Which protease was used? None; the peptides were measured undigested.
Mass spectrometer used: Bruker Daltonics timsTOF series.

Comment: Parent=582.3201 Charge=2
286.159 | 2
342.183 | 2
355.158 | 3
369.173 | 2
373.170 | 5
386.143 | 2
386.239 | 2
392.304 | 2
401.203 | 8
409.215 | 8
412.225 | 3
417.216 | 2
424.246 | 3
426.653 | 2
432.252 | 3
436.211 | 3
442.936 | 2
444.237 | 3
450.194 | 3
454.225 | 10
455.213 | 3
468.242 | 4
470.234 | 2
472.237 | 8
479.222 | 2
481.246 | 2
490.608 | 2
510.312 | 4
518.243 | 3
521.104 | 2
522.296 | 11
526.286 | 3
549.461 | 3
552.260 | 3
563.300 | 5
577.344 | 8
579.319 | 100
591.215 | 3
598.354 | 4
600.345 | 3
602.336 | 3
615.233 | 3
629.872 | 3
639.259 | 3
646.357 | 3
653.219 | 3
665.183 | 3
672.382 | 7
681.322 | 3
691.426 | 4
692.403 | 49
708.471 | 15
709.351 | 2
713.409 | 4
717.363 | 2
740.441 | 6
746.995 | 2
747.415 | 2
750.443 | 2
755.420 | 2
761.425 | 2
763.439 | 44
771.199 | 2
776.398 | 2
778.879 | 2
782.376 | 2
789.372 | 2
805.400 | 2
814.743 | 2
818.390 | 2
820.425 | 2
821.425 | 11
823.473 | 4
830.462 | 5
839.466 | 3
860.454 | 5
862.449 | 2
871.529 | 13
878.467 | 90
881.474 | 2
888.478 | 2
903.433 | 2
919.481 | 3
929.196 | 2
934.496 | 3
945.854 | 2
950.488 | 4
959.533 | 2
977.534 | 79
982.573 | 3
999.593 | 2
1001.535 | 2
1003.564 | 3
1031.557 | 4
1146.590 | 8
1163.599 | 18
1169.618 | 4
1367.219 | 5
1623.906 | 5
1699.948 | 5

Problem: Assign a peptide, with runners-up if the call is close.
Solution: SVVDAIGISRF (confidence 0.99)

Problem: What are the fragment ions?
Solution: 409.215 = y3 | 522.296 = y4 | 579.319 = y5 | 692.403 = y6 | 763.439 = y7 | 878.467 = y8 | 977.534 = y9 | 401.203 = b4 | 472.237 = b5 | 755.420 = b8 | 860.454 = y8-H2O | 959.533 = y9-H2O | 454.225 = b5-H2O | 444.237 = a5